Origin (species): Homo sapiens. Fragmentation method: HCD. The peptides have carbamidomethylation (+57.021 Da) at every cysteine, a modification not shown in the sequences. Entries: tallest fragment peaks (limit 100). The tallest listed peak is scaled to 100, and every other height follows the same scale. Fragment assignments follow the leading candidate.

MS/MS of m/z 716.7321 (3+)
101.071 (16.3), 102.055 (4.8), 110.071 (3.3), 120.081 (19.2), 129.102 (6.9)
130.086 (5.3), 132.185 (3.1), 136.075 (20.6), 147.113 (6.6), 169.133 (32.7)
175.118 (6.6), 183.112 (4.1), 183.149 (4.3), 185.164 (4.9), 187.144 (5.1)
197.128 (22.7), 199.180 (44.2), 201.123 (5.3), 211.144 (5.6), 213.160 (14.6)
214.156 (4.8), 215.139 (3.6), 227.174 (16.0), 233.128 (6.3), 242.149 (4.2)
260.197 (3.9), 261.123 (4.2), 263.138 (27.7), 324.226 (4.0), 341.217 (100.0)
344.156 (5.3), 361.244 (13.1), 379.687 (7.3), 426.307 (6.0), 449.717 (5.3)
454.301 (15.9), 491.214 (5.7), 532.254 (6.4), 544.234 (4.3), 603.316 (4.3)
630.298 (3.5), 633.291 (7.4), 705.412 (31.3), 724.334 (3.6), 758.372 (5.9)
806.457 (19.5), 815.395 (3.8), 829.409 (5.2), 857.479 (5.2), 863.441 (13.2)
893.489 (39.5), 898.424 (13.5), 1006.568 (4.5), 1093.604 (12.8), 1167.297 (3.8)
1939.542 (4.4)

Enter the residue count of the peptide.
21 residues.

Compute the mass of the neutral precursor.
The neutral mass is 2147.174 Da, from (m/z − 1.00728) × 3.

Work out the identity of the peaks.
147.113,y1
260.197,y2
361.244,y3
705.412,y7
806.457,y8
893.489,y9
1006.568,y10
1093.604,y11
863.441,y17^2
227.174,b2
324.226,b3
129.102,y1-H2O
130.086,y1-NH3
199.180,a2
491.214,internal PYTE
102.055,imm(E)
136.075,imm(Y)

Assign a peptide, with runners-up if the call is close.
LLPVPYTEAASLSTGSTVTIK
Estimated probability: 0.99

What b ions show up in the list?
b2 and b3.

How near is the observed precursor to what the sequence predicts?
The m/z calculates to 716.7315, so the error is +0.9 ppm.